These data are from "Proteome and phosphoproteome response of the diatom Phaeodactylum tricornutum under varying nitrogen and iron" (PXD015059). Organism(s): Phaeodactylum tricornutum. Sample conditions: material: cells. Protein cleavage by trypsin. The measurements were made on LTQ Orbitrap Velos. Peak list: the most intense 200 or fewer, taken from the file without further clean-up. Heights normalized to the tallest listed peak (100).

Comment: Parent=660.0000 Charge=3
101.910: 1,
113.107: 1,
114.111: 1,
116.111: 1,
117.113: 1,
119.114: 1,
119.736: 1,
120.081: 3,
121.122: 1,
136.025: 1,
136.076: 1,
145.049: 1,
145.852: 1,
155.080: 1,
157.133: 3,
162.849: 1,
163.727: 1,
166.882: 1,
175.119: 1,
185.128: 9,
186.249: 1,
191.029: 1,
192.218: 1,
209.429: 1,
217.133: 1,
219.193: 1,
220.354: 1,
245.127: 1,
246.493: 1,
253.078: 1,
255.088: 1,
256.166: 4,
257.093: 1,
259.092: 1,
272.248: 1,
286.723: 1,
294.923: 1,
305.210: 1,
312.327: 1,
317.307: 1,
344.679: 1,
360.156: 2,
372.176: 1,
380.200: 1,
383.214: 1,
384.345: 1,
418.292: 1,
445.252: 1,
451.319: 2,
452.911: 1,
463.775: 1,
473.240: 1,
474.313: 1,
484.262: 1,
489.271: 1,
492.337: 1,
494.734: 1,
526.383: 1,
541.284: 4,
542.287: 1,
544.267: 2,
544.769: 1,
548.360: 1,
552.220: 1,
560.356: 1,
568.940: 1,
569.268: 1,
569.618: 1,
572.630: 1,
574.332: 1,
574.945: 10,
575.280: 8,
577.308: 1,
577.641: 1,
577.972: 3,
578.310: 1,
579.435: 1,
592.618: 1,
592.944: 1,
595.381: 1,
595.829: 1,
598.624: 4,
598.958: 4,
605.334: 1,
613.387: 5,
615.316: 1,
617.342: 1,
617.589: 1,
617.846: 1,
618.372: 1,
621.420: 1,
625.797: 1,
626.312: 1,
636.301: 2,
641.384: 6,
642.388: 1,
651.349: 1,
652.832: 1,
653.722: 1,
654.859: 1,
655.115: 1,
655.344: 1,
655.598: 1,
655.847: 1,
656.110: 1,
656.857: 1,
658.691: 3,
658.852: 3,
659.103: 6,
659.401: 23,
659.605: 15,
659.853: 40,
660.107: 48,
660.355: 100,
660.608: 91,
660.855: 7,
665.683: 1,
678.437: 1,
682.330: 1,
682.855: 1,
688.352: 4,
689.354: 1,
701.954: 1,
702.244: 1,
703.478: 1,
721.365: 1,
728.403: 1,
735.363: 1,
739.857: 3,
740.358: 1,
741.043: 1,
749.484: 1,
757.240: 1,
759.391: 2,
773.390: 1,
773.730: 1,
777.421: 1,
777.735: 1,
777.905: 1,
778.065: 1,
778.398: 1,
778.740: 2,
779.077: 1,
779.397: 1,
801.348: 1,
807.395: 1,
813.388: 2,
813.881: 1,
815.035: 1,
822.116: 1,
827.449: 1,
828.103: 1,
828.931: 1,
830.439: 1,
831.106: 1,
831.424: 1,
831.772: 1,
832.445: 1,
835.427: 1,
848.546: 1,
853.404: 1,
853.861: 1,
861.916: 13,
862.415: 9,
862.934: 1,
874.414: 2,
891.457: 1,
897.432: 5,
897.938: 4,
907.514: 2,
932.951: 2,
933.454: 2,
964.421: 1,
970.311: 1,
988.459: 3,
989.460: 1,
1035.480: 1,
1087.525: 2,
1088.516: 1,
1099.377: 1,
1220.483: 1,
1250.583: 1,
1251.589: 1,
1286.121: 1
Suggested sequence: LAAPFDLYVNDAFGTAHR, almost certain
Modified residues: none
Chemical formula: C91H132N24O26
Monoisotopic mass: 1976.9745 Da
Error: +1.9 ppm
Source protein: Phosphoglycerate kinase (PGK1, Q9M7P7)
Protein positions: 177-194
What each peak is: y1 175.119 | y3 383.214 | y4 484.262 | y5 541.284 | y6 688.352 | y6++ 344.679 | y7 759.391 | y7++ 380.200 | y8 874.414 | y9 988.459 | y9++ 494.734 | y10 1087.525 | y10++ 544.267 | y11 1250.583 | y11++ 625.797 | y13++ 739.857 | y14++ 813.388 | y15++ 861.916 | y15+++ 574.945 | y16++ 897.432 | y16+++ 598.624 | y17++ 932.951 | b2 185.128 | b3 256.166 | b6 615.316 | b7 728.403 | b8 891.457 | y15-NH3++ 853.404 | a2 157.133 | int(PF-CO) 217.133 | int(PF) 245.127 | int(PFD) 360.156 | int(PFDL) 473.240 | int(PFDLY) 636.301 | imm. Y 136.076 | reporter 113.107 | reporter 114.111 | reporter 116.111 | reporter 117.113 | reporter 119.114 | reporter 121.122 | y5 isotope 542.287 | y10++ isotope 544.769 | y15+++ isotope 575.280 | y16+++ isotope 598.958 | y6 isotope 689.354 | y13++ isotope 740.358 | y15++ isotope 862.415 | y16++ isotope 897.938 | y17++ isotope 933.454 | y9 isotope 989.460 | y11 isotope 1251.589